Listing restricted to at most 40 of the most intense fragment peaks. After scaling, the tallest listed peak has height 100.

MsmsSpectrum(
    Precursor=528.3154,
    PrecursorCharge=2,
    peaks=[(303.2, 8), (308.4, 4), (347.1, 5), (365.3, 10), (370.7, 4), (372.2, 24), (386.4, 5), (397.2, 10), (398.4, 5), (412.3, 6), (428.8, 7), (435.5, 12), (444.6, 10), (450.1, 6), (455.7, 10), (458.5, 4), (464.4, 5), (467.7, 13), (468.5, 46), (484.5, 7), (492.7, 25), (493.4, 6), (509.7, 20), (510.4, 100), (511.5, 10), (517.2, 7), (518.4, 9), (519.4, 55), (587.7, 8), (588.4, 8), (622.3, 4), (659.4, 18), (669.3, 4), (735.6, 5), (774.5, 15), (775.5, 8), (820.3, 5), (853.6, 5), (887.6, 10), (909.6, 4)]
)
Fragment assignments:
303.2,y2
588.4,y5
659.4,y6
774.5,y7
887.6,y8
444.6,y8++
397.2,b4
909.6,b9
435.5,y8-H2O++
622.3,b7-H2O
519.4,parent-H2O++
775.5,y7 iso1
Candidate peptides:
1) APLDAATIRK, 99%
PTMs: none
Monoisotopic mass: 1054.6135 Da
Precursor error: +2.6 ppm
Share of listed intensity explained: 31%
Cleavages seen: 6 of 9
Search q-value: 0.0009
Neutral mass: 1054.616 Da
Residues the ladder does not order: A1-P2, A6-I8

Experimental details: Taxonomy: Serendipita vermifera MAFF 305830. Protein cleavage by trypsin. Fragments were measured at unit resolution, so match them within 0.5 m/z.